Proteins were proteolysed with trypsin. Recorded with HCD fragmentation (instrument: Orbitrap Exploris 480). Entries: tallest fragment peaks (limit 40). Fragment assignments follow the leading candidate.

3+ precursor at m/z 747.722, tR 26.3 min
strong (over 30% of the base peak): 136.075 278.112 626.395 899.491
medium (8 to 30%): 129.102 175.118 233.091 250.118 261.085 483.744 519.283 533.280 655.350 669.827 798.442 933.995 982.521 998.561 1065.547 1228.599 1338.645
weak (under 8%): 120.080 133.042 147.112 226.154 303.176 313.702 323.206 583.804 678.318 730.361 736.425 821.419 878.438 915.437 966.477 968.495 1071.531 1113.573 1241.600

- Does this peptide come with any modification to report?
  No reportable modification.

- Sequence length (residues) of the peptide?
  A total of 20 residues.

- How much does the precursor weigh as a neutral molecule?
  Take the m/z, subtract 1.00728, multiply what remains by 3, and you get 2240.144 Da.

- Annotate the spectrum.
  y5 at 626.395 | immonium Y at 136.075 | y8 at 899.491 | b2 at 278.112 | y18++ at 982.521 | y18+++ at 655.350 | y7 at 798.442 | y17++ at 933.995 | y1 at 175.118 | b2-NH3 at 261.085 | a2 at 250.118 | y11 at 1228.599 | y9 at 998.561 | y5++ at 313.702 | internal PPK at 323.206 | internal PK at 226.154 | y10 at 1113.573 | y15++ at 821.419 | y2 at 303.176

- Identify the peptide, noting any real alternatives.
  - YNPPKVEGKDDVTGDPLIQR (confident, 99%)